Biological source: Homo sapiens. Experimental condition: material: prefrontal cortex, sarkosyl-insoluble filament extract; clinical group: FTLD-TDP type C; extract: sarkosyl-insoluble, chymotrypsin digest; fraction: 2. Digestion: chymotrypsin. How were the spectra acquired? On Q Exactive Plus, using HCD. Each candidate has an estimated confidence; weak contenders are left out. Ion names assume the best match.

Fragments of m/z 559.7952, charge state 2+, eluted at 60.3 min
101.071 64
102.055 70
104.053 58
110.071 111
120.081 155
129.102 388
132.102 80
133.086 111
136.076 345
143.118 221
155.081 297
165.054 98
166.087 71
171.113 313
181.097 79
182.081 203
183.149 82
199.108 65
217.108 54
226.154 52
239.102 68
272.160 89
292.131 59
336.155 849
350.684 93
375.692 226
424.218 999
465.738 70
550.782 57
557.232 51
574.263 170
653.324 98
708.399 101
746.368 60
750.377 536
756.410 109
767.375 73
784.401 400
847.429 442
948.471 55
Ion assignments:
y7²⁺ 424.218
y6 750.377
y7 847.429
b2 171.113
y6²⁺ 375.692
a2 143.118
immonium F 120.081
y5 653.324
b3 272.160
int TP-H2O 181.097
y1 166.087
immonium E 102.055
y8-H2O²⁺ 465.738
int TP 199.108
y8 948.471
Peptide call: GLTPPTTERF (prob. 99%)
Formula: C50H79N13O16
Theoretical neutral mass: 1117.5768 Da
Intensity explained: 46%
Bond coverage: 5 of 9
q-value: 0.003
Species: Homo sapiens
Neutral mass: 1117.576 Da
Residues whose order the peaks leave open: G1-L2, T6-R9